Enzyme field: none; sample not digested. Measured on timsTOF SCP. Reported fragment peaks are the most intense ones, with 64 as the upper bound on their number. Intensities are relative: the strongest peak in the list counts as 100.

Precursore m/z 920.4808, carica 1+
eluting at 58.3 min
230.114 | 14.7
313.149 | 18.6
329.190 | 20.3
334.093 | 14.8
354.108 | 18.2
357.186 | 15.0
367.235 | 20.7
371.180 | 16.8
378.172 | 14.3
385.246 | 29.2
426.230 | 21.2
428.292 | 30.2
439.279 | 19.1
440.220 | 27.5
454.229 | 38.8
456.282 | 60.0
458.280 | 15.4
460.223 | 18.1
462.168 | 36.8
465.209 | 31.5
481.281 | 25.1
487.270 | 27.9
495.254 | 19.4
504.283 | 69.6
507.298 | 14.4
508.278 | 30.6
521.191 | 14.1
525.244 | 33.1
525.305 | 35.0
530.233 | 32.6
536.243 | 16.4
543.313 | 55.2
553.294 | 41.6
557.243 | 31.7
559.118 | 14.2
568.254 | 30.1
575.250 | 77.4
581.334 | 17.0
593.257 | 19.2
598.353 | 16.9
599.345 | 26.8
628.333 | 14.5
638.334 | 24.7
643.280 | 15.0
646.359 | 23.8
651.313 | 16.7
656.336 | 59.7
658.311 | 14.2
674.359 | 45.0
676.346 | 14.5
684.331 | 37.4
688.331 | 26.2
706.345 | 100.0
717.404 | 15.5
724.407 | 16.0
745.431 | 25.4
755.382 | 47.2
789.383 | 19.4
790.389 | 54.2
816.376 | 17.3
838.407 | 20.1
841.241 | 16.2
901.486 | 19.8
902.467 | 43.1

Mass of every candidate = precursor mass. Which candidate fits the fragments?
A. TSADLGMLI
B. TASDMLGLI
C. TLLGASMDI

Answer: C

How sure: very high
Peak identities: 378.17 -> y3, 465.21 -> y4, 536.24 -> y5, 593.26 -> y6, 706.35 -> y7, 385.25 -> b4, 456.28 -> b5, 543.31 -> b6, 674.36 -> b7, 789.38 -> b8, 575.25 -> y6-H2O, 688.33 -> y7-H2O, 367.24 -> b4-H2O, 525.31 -> b6-H2O, 656.34 -> b7-H2O, 428.29 -> a5, 646.36 -> a7, 902.47 -> parent-H2O